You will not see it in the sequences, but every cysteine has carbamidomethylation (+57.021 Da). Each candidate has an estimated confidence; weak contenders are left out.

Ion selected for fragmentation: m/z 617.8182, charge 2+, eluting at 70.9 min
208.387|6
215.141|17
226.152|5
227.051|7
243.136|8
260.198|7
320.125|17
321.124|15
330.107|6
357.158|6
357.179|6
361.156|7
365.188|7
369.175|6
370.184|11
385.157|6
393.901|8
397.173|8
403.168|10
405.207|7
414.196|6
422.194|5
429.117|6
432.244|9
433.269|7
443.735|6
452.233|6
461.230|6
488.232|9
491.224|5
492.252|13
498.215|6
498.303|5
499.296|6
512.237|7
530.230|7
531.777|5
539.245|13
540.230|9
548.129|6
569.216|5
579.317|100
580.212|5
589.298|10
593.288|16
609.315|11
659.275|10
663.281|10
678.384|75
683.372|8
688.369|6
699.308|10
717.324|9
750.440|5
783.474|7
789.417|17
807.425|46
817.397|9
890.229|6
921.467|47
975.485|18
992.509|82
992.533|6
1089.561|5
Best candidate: EIANEVFDGLK
Probability: 0.99
Other candidates: none in contention
Modifications: none; Molecular formula: C55H87N13O19; Calculated monoisotopic mass: 1233.6241 Da; Matched intensity: 58%; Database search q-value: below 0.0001; Order not fixed by the main ion series: E1-I2, D8-G9, L10-K11
Peak annotations: 260.20 -> y2; 432.24 -> y4; 579.32 -> y5; 678.38 -> y6; 807.43 -> y7; 921.47 -> y8; 461.23 -> y8²⁺; 992.51 -> y9; 243.14 -> b2; 789.42 -> y7-H2O; 452.23 -> y8-H2O²⁺; 975.49 -> y9-NH3; 539.25 -> b5-H2O; 540.23 -> b5-NH3; 215.14 -> a2; 609.32 -> prec-NH3²⁺; 320.13 -> int. FDG

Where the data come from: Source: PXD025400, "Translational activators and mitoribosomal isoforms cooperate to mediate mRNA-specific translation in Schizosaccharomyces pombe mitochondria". The sample was sourced from Schizosaccharomyces pombe 927. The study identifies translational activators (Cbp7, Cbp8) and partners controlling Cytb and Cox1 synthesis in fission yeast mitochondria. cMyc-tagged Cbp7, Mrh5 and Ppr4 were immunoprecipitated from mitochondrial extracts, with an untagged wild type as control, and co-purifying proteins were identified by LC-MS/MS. Sample conditions: material: mitochondria; extract: anti-cMyc immunoprecipitate. The proteins had been digested by trypsin. Spectrometer: timsTOF Pro.